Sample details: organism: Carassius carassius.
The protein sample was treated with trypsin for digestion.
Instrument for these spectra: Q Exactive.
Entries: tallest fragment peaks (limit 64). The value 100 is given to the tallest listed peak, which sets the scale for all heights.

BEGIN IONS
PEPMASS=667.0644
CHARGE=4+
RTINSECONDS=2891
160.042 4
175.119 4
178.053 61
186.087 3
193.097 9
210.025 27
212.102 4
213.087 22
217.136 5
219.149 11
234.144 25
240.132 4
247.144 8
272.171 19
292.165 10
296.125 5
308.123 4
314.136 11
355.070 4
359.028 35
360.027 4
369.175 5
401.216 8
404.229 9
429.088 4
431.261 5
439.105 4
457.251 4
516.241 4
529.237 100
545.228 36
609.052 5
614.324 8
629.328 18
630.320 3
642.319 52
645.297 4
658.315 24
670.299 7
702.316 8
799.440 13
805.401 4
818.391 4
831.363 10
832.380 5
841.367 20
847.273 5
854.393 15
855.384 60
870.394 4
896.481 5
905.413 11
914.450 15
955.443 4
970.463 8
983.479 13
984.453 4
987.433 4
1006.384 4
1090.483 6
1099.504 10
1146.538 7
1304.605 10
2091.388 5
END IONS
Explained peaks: y2 at 234.144, int(PDT-H2O) at 296.125, int(SGY) at 308.123, int(PDT) at 314.136, b5 at 529.237, a6 at 614.324, b6 at 642.319, y6 at 670.299, b8 at 854.393, y8 at 855.384, b9 at 955.443, y9 at 983.479, b11 at 1099.504, y10 at 1146.538, y12 at 1304.605
Best match: AGREDIPDTSGYVSAYKGQGSYESK (confidence 90%)
Precursor error: -0.7 ppm
Explained intensity: 40%
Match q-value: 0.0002
Order not fixed by the main ion series: A1-D5, P7-D8, S10-G11, Y12-V13, S14-A15, G18-Q19, G20-E23, S24-K25